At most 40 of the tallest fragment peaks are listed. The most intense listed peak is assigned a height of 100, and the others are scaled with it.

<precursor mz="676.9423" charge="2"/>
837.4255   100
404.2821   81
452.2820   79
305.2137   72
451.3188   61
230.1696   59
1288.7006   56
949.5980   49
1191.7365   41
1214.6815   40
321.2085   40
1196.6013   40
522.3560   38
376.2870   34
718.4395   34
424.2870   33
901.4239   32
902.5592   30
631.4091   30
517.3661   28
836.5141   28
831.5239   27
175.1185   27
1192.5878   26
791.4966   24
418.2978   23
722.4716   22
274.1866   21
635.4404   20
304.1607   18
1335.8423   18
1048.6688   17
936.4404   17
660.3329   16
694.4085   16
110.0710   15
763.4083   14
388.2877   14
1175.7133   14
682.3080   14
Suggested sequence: [TMTpro]-VLNSLAK[TMTpro] (prob. 0.99)
Modified residues: a TMTpro tag on the N-terminus and a TMTpro tag on K7
Precursor mass error: +1.2 ppm
Bond coverage: 6 of 6
Taxon: Mus musculus
Measured neutral mass: 1351.870 Da
Order not fixed by the main ion series: none
Peak identities: cleaved tag 305.2137 | a1+ 376.2870 | b1+ 404.2821 | y1+ 451.3188 | b2+ 517.3661 | y2+ 522.3560 | b3+ 631.4091 | y3+ 635.4404 | b4+ 718.4395 | y4+ 722.4716 | b5+ 831.5239 | y5+ 836.5141 | b6+ 902.5592 | y6+ 949.5980

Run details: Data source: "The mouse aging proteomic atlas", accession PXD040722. The analysed material came from Mus musculus. Sample conditions: strain: C57BL/6J; genotype: wild type; mixed in run: ages 6, 15, 24 and 30 months. enzyme=trypsin. Mass spectrometer used: Orbitrap Fusion Lumos.